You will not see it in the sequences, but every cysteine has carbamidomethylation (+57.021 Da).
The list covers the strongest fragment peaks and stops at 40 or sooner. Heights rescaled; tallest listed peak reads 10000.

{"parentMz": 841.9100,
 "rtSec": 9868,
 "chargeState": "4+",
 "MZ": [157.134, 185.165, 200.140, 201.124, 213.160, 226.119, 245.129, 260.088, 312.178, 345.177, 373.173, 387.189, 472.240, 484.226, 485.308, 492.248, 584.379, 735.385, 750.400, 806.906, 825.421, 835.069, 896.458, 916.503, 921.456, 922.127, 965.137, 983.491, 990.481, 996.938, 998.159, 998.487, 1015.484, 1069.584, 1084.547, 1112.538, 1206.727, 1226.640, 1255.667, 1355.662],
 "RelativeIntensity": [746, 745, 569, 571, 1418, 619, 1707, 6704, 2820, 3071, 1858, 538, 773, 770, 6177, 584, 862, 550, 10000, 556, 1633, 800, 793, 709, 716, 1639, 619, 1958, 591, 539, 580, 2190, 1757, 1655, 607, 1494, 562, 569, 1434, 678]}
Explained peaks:
- y_2 +HR, 312.178
- y_4 +GD, 484.226
- y_7 +DLL, 825.421
- y_8 +A, 896.458
- y_9 +S, 983.491
- y_9²⁺, 492.248
- y_10 +E, 1112.538
- y_21²⁺, 1084.547
- y_26³⁺, 921.456
- y_27³⁺ +M, 965.137
- y_28³⁺ +V, 998.159
- b_3 +SGD, 260.088
- b_4 +I, 373.173
- b_5 +V, 472.240
- a_4, 345.177
- internal LSAD, 387.189
First choice: SGDIVMIQSEHTGAIDVLSADLESADLLGDHR - good
Molecular formula: C141H230N40O53S | Calculated mass: 3363.6253 Da | Error: -4.3 ppm | Order not shown by the fragments: S1-D3, I7-H11, T12-L22, D26-L28, G29-D30, H31-R32

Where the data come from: Sample species: Homo sapiens. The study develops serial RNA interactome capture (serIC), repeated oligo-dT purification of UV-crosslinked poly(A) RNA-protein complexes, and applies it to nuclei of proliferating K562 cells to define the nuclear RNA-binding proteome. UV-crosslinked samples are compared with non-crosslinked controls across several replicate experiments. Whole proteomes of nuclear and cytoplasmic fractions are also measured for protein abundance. Digest: trypsin. Fragmentation: HCD.